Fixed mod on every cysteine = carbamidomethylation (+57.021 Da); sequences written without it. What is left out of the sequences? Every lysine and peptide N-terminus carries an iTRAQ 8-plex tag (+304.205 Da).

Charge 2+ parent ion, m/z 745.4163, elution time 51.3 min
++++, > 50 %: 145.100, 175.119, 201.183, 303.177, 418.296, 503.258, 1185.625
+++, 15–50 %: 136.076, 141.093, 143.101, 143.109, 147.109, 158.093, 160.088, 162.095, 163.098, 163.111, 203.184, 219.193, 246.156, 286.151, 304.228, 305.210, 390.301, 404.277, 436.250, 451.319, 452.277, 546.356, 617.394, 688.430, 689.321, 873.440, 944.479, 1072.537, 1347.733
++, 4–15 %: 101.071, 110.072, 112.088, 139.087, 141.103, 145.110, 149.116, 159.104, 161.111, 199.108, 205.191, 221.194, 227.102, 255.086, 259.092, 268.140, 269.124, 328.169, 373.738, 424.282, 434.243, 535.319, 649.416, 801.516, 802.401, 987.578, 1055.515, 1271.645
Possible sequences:
1. LQAAIADAEQR - 99%
Chemical formula: C56[13C]7H108N19[15N]O21 | Theoretical neutral mass: 1488.8203 Da | Mass error: -1.5 ppm | Backbone bonds with an ion: 8 of 10 | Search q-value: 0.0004 | Specificity: one end was not made by the enzyme
Ion assignments: Q immonium at 101.071, R-NH3 immonium at 112.088, y1-NH3 at 158.093, y1 at 175.119, y2-NH3 at 286.151, y2 at 303.177, tag ion at 305.210, a1 at 390.301, b1 at 418.296, y4 at 503.258, b2 at 546.356, b3 at 617.394, b4 at 688.430, y6 at 689.321, b5 at 801.516, y7 at 802.401, y8 at 873.440, y9 at 944.479, b7 at 987.578, y10-NH3 at 1055.515, y10 at 1072.537

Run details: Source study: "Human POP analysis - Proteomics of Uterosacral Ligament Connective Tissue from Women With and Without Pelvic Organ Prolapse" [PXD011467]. Sample source (organism): Homo sapiens. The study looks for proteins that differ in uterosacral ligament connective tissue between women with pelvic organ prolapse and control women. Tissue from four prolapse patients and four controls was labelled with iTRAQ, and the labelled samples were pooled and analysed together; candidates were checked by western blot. Recorded for this sample: material: uterosacral ligament connective tissue. Digestion: trypsin. The mass spectrometer was Q Exactive.